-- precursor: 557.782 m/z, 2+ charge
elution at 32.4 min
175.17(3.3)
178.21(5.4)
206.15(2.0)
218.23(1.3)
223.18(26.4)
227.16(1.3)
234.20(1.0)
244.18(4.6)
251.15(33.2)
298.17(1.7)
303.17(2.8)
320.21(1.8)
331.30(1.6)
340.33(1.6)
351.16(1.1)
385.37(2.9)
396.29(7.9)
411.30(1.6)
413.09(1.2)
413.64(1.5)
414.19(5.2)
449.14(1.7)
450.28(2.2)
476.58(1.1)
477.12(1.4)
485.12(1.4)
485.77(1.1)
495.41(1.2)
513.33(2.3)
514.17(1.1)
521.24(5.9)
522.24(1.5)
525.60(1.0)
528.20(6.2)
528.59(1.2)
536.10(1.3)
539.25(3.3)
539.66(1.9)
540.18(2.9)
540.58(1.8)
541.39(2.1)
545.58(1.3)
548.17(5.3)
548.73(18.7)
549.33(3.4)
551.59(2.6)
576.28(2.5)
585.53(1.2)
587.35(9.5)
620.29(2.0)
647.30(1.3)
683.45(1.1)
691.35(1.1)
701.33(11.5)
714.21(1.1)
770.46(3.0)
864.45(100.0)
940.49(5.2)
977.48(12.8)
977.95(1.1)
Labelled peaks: y1 at 175.17, y5 at 587.35, y6 at 701.33, y7 at 864.45, y8 at 977.48, b2 at 251.15, b3 at 414.19, b4 at 528.20, b8 at 940.49, b3-H2O at 396.29, a2 at 223.18, prec-H2O^2 at 548.73
Potential peptides: {"HIYNPSIDR": "very strong, 99%"}
PTMs: none
Formula: C49H75N15O15
Intensity explained: 71%
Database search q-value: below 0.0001
From protein: Eukaryotic translation initiation factor 3 subunit G (AB1Y20_009192, A0AB34K1G2)
Order taken from the database: P5-D8

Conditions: Sample origin: Prymnesium parvum. Protein digestion was performed with trypsin. Instrument: Orbitrap Fusion (fragmentation by CID). The fragment scans are low resolution (about ±0.5 m/z).